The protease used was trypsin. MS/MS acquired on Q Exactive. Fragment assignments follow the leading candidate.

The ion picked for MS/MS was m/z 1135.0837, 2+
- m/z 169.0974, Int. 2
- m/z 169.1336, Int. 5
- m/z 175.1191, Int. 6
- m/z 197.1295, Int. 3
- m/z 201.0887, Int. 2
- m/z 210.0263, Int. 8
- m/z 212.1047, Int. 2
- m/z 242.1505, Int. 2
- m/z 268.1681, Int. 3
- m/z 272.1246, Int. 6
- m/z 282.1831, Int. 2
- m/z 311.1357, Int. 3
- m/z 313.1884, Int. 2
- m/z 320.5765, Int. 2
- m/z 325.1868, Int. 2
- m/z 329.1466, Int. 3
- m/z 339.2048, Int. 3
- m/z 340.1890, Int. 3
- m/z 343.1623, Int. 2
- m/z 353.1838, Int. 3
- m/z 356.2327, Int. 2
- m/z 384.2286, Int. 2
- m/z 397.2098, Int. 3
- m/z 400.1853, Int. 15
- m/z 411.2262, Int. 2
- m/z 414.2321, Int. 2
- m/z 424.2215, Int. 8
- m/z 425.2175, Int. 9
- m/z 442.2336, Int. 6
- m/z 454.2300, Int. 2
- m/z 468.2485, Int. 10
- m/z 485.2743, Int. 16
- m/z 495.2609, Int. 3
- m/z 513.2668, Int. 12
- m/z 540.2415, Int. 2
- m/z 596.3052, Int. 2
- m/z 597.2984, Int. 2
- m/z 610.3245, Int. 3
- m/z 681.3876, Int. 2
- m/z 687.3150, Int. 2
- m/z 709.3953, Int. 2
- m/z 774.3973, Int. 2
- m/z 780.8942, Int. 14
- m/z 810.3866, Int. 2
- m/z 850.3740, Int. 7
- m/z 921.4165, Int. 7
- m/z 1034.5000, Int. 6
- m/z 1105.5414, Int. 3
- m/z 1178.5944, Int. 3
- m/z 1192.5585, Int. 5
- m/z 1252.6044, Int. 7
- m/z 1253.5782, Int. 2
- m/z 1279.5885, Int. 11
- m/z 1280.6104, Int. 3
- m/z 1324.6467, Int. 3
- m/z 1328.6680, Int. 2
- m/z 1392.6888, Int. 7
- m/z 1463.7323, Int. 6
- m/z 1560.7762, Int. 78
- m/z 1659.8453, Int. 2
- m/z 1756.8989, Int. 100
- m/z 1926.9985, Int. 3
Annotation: 175.12 [y1] | 425.22 [y3] | 540.24 [y4] | 687.32 [y5] | 850.37 [y6] | 921.42 [y7] | 1034.50 [y8] | 1105.54 [y9] | 1192.56 [y10] | 1279.59 [y11] | 1392.69 [y12] | 1463.73 [y13] | 1560.78 [y14] | 780.89 [y14²⁺] | 1659.85 [y15] | 1756.90 [y16] | 1927.00 [y18] | 272.12 [b3] | 343.16 [b4] | 400.19 [b5] | 513.27 [b6] | 610.32 [b7] | 709.40 [b8] | 495.26 [b6-H2O] | 485.27 [a6] | 169.10 [int(PA)] | 169.13 [int(PV-CO)] | 197.13 [int(PV)] | 201.09 [int(AE)] | 242.15 [int(AGL)] | 268.17 [int(GLP)] | 282.18 [int(PAL)] | 329.15 [int(AEAG)] | 339.20 [int(AGLP)]
First choice: AAEAGLPVPALSSALAYFDSYR - 99%
Modifications: none | Bonds covered: 18 of 21 | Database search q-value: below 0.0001 | Measured neutral mass: 2268.153 Da